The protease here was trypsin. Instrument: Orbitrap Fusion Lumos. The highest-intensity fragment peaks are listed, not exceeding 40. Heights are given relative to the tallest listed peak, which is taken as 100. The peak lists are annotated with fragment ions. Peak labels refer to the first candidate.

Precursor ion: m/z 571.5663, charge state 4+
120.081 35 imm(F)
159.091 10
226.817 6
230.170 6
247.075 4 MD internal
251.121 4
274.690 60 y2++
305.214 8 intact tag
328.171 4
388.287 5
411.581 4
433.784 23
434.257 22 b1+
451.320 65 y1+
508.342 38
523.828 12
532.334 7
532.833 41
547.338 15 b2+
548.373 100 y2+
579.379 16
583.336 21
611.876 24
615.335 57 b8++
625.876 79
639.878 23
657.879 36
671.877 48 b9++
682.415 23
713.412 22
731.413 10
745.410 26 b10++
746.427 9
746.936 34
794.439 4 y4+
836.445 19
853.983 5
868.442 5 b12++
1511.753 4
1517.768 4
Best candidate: (+304.21)-EIPM(+15.99)RPGQLFMDPK(+304.21)
Posterior probability: 0.99
Modifications: a TMTpro tag on the N-terminus, oxidation on M4 and a TMTpro tag on K14
Precursor mass error: -2.2 ppm
Share of listed intensity explained: 48%
Bonds covered: 7 of 13
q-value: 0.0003
Observed mass: 2282.236 Da
Residues the ladder does not order: P3-Q8, M11-D12